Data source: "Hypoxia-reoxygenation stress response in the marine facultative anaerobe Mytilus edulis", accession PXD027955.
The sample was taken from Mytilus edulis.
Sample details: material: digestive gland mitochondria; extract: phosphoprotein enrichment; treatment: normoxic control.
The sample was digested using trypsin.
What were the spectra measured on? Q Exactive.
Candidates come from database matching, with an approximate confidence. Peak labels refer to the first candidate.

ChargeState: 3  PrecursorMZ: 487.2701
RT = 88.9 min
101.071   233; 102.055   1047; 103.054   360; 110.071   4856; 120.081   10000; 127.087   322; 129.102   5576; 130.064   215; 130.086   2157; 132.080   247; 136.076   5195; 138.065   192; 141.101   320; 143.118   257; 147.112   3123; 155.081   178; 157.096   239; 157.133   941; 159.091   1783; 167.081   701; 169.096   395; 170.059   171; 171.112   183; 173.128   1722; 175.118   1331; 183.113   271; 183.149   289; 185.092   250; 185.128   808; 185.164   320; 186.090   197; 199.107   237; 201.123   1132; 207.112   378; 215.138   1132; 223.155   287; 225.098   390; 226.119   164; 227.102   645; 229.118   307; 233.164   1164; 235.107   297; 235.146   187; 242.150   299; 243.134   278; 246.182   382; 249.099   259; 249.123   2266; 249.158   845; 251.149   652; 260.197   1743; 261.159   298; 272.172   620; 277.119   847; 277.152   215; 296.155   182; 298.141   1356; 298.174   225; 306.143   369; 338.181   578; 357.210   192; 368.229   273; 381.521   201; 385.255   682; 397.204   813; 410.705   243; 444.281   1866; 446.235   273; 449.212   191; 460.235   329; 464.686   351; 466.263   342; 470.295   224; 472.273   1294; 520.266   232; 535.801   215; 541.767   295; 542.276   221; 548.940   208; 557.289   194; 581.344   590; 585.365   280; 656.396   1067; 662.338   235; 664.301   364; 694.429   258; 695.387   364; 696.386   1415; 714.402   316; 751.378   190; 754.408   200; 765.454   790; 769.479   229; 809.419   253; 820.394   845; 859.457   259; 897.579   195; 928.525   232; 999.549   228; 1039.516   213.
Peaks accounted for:
- y1, 147.112
- y2, 260.197
- y4, 444.281
- y5, 581.344
- y6, 694.429
- y7, 765.454
- y8, 928.525
- y9, 999.549
- y10^2, 535.801
- b2, 277.119
- b10^2, 557.289
- y1-H2O, 129.102
- y1-NH3, 130.086
- a2, 249.123
- internal PS-CO, 157.096
- internal LA-CO, 157.133
- internal PS-H2O, 167.081
- internal SI-CO, 173.128
- internal SI-H2O, 183.113
- internal PS, 185.092
- internal LA, 185.128
- internal SI, 201.123
- internal AY-CO, 207.112
- internal EL-CO, 215.138
- internal LH-CO, 223.155
- internal AY, 235.107
- internal EL, 243.134
- internal LH, 251.149
- internal PSI, 298.174
- internal AAY, 306.143
- imm. E, 102.055
- imm. H, 110.071
- imm. F, 120.081
- imm. Y, 136.076
Best match: FELAAYALHPSIK
Match probability: 99%
Also possible: none
Mods: none
Theoretical neutral mass: 1458.7871 Da
Precursor mass error: +0.9 ppm
Measured neutral mass: 1458.788 Da